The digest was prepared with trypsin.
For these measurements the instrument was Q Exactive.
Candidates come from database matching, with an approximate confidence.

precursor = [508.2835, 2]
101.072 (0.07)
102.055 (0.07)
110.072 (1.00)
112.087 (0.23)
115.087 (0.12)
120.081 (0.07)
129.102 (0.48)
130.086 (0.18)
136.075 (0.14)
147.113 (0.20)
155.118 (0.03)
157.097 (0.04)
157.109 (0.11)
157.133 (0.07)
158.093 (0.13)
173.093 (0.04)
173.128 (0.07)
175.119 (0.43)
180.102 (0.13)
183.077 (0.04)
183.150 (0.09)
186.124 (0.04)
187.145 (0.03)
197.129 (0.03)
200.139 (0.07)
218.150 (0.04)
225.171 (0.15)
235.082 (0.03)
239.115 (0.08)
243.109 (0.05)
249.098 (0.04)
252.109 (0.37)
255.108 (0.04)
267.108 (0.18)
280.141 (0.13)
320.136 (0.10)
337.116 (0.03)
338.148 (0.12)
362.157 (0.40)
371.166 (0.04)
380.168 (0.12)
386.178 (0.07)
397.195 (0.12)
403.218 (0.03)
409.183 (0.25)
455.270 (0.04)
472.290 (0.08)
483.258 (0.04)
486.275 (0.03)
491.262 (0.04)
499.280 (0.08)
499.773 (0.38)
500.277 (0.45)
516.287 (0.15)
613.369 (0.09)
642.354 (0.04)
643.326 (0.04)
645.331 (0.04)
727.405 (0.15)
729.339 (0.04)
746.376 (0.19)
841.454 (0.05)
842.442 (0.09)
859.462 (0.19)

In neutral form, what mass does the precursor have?
Neutral mass = 2 × (m/z − 1.00728) = 1014.552 Da.

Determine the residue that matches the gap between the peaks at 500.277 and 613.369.
Difference 113.092, in line with leucine or isoleucine (L/I) (residue mass 113.084).

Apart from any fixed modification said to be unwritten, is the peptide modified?
Modifications to report: none.

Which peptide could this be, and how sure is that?
- RLTELNNR | high, 99%

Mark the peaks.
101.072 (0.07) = ?
102.055 (0.07) = imm E
110.072 (1.00) = ?
112.087 (0.23) = imm R-NH3
115.087 (0.12) = ?
120.081 (0.07) = ?
129.102 (0.48) = ?
130.086 (0.18) = ?
136.075 (0.14) = ?
147.113 (0.20) = ?
155.118 (0.03) = ?
157.097 (0.04) = ?
157.109 (0.11) = y(1)-H2O+
157.133 (0.07) = ?
158.093 (0.13) = y(1)-NH3+
173.093 (0.04) = ?
173.128 (0.07) = ?
175.119 (0.43) = y(1)+
180.102 (0.13) = ?
183.077 (0.04) = ?
183.150 (0.09) = ?
186.124 (0.04) = ?
187.145 (0.03) = ?
197.129 (0.03) = ?
200.139 (0.07) = ?
218.150 (0.04) = ?
225.171 (0.15) = ?
235.082 (0.03) = ?
239.115 (0.08) = ?
243.109 (0.05) = ?
249.098 (0.04) = ?
252.109 (0.37) = ?
255.108 (0.04) = ?
267.108 (0.18) = ?
280.141 (0.13) = ?
320.136 (0.10) = ?
337.116 (0.03) = ?
338.148 (0.12) = ?
362.157 (0.40) = ?
371.166 (0.04) = ?
380.168 (0.12) = ?
386.178 (0.07) = y(3)-NH3+
397.195 (0.12) = ?
403.218 (0.03) = ?
409.183 (0.25) = ?
455.270 (0.04) = ?
472.290 (0.08) = a(4)+
483.258 (0.04) = b(4)-NH3+
486.275 (0.03) = ?
491.262 (0.04) = ?
499.280 (0.08) = prec-H2O++
499.773 (0.38) = prec-NH3++
500.277 (0.45) = b(4)+
516.287 (0.15) = y(4)+
613.369 (0.09) = b(5)+
642.354 (0.04) = ?
643.326 (0.04) = ?
645.331 (0.04) = y(5)+
727.405 (0.15) = b(6)+
729.339 (0.04) = y(6)-NH3+
746.376 (0.19) = y(6)+
841.454 (0.05) = b(7)+
842.442 (0.09) = y(7)-NH3+
859.462 (0.19) = y(7)+

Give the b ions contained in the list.
b4, b5, b6 and b7.